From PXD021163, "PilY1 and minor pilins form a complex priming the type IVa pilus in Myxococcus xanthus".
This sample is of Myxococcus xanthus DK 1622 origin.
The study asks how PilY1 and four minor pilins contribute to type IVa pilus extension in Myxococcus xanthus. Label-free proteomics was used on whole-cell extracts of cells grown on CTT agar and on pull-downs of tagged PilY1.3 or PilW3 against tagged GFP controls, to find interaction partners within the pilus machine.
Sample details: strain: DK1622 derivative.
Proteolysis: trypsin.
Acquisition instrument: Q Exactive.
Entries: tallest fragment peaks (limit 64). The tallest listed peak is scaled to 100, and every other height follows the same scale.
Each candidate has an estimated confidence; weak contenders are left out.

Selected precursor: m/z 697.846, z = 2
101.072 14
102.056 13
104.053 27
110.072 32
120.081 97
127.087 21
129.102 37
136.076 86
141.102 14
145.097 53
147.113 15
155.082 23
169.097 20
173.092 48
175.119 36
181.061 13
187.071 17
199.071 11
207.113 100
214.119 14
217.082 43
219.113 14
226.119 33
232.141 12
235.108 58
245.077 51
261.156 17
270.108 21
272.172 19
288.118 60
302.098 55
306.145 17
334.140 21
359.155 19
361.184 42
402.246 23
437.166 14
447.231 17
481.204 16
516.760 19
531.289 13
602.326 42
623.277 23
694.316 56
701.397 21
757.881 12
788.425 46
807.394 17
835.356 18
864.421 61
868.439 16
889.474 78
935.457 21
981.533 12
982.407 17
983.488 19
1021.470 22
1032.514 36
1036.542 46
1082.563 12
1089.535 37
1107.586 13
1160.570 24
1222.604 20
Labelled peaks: 102.056 = imm E, 120.081 = imm F, 145.097 = a2, 155.082 = b2-H2O, 173.092 = b2, 175.119 = y1, 187.071 = int AD, 219.113 = int AF, 232.141 = y2, 270.108 = b3-H2O, 288.118 = b3, 334.140 = int DAF, 359.155 = b4, 402.246 = y4, 531.289 = y5, 602.326 = y6, 701.397 = y7, 788.425 = y8, 889.474 = y9, 1036.542 = y10, 1107.586 = y11, 1222.604 = y12
Interpretation: TADAFTSVAEGLGR
Certainty: 90%
Mods: none
Source protein: Heat shock protein, Hsp70 family (MXAN_0858, Q1DE04)
Residues: 398-411
Order not fixed by the main ion series: T1-A2, G11-L12